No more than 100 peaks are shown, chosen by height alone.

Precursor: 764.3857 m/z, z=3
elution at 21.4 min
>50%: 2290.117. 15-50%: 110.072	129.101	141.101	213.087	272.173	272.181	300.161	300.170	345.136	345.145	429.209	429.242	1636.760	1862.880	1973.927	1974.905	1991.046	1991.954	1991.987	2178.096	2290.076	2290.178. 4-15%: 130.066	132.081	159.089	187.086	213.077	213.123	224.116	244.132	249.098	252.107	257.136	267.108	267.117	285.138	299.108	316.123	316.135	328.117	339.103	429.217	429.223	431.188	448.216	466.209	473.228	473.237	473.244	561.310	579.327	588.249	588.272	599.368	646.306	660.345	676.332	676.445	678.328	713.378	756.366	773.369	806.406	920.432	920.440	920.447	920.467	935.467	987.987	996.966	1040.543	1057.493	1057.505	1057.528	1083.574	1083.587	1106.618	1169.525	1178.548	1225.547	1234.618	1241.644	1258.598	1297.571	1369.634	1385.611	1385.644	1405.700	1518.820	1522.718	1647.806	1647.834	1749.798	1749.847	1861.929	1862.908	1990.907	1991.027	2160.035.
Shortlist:
1. IWELLNHAQEHFGKDKPDN (firm)
Modifications: none | Elemental formula: C103H151N29O31 | Error: +9.7 ppm | From protein: Serotransferrin (TF, Q29443) | Location: 286-304 | Taxon: Bos taurus | Precursor neutral mass: 2290.135 Da | Residues the ladder does not order: A8-E10, G13-K14, P17-N19
Peak identities: imm H at 110.072, imm W at 159.089, a2 at 272.173, b2 at 300.170, y3-NH3 at 328.117, y3 at 345.136, b3 at 429.217, GKDK internal at 429.242, FGKD internal at 448.216, HAQE internal at 466.209, y4 at 473.237, y5 at 588.272, y7-NH3 at 756.366, y7 at 773.369, y8 at 920.447, y17-NH3²⁺ at 987.987, y9 at 1057.505, y10-NH3 at 1169.525, b10 at 1234.618, y11-NH3 at 1297.571, y12 at 1385.644, y13 at 1522.718, y14 at 1636.760, y15 at 1749.847, y16 at 1862.908, y17-H2O at 1973.927, y17-NH3 at 1974.905, y17 at 1991.954, y18-H2O at 2160.035, y18 at 2178.096

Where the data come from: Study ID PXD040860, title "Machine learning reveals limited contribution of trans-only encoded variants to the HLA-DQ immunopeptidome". This sample is of Homo sapiens origin. Conditions of this sample: run type: fraction series; strain: IHW09100; material: HLA-homozygous B lymphoblastoid cells; medium: RPMI with 15% fetal bovine serum and sodium pyruvate; extract: HLA-DQ-bound peptides (SPVL3 antibody affinity eluate); fraction: RP-HPLC fraction 21. Measurement was carried out with no protease digestion. For these measurements the instrument was TripleTOF 5600.